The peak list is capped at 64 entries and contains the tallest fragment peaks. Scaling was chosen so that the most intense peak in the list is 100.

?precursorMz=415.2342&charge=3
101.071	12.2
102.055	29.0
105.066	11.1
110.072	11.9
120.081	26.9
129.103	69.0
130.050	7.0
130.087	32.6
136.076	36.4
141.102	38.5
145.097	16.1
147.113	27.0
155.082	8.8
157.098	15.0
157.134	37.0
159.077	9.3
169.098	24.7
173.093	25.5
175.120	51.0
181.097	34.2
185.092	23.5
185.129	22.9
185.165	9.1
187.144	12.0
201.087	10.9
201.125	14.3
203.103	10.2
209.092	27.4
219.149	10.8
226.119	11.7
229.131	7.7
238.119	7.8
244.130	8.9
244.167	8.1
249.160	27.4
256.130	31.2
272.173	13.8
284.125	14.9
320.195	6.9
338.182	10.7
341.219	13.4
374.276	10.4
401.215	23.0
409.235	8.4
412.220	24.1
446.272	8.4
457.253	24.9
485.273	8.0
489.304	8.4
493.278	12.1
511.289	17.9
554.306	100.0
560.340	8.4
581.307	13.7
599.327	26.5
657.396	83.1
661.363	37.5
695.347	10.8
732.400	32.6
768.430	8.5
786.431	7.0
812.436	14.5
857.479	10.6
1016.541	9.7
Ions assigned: y1 = 147.113, y3 = 374.276, y4 = 489.304, y5 = 560.340, y6 = 657.396, y7 = 786.431, y8 = 857.479, b2 = 185.129, y1-H2O = 129.103, y1-NH3 = 130.087, y6-H2O^2 = 320.195, y7-H2O = 768.430, a2 = 157.134, parent-H2O^3 = 409.235, int. PAD = 284.125, int. PADK = 412.220, int. PADKV = 511.289, Imm-E = 102.055
Matches:
1. IATTAEPADKVK - 99%
Elemental formula: C54H94N14O19
Theoretical neutral mass: 1242.6820 Da
Error: -1.0 ppm
Explained intensity: 32%
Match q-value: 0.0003
Protein match: Dystonin (DST, Q03001)
Protein's organism: Homo sapiens
Residues whose order the peaks leave open: I1-A2, K10-V11

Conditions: The sample under study is from Homo sapiens. Sample details: strain: HCT116 RAD21-mAID-mClover OsTIR1; material: chromatin-bound protein immunoprecipitate. The proteins underwent trypsin digestion. Measurements were performed with Q Exactive as the instrument. Fragment m/z values are singly charged equivalents where a charge could be assigned, and as recorded otherwise.